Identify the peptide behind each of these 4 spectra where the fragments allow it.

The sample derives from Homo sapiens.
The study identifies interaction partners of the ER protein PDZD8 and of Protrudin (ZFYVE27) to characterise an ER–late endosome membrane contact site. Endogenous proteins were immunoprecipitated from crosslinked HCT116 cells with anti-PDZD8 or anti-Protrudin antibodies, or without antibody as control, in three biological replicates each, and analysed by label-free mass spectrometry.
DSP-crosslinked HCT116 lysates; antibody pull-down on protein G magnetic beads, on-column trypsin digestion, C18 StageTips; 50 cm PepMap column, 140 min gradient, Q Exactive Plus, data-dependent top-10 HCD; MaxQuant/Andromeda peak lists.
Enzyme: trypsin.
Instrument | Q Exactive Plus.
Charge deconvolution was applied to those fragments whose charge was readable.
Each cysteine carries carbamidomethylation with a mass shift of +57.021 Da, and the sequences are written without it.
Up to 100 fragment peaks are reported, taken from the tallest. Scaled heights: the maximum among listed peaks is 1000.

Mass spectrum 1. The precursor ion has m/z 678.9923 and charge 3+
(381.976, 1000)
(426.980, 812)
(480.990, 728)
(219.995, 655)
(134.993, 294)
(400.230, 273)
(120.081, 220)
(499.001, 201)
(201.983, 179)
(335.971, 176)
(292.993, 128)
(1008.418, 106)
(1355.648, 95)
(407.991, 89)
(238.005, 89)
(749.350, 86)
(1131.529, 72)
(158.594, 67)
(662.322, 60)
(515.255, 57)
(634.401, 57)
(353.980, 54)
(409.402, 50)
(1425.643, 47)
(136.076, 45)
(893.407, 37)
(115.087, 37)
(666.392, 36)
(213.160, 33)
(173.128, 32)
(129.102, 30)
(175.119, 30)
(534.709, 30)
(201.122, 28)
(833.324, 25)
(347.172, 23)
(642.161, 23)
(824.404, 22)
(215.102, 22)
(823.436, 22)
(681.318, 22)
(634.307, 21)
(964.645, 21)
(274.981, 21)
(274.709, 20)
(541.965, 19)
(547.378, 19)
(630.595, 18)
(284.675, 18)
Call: no peptide assigned

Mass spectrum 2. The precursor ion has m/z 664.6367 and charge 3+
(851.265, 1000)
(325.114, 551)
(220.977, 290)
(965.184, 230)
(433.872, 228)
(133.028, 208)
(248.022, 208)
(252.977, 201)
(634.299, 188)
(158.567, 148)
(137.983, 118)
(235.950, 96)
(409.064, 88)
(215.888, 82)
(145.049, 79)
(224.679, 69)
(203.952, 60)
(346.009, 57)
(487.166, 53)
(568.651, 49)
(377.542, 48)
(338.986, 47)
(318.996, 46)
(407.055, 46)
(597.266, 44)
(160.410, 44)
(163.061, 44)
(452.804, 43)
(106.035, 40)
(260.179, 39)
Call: CQGRGLELNPDTCRCR
ID confidence: 35%
Assignments: no ion series assigned

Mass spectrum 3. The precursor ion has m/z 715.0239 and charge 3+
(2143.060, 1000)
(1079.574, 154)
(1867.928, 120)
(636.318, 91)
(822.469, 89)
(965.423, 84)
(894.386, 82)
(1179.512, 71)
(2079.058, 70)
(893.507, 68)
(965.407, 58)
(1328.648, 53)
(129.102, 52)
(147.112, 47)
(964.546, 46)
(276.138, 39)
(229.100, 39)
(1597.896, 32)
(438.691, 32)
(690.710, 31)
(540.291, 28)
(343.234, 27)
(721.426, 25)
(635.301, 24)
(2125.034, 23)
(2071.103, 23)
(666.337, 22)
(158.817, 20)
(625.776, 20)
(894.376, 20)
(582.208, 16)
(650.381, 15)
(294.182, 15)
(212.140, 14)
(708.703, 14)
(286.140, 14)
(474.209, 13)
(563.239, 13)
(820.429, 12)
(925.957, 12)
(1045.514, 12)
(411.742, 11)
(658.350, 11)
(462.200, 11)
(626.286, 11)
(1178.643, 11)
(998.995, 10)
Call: QFMSWLQDVDDKFDKLK
ID confidence: 50%
Assignments: y1-H2O 129.102 | y1 147.112 | b2 276.138 | y5 650.381 | y7 893.507 | y15-NH3^2+ 925.957 | b16^2+ 998.995 | y15 1867.928 | p 2143.060

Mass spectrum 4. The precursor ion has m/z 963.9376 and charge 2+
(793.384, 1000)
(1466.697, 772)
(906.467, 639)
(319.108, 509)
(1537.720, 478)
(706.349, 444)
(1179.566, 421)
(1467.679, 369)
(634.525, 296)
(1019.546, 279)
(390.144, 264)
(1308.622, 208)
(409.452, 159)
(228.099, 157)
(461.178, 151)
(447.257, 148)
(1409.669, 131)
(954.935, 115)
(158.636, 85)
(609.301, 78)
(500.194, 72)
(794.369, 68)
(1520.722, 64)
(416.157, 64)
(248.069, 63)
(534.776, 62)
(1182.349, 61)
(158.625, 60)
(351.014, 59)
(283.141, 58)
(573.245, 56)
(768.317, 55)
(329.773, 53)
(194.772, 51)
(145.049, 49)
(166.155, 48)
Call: unidentified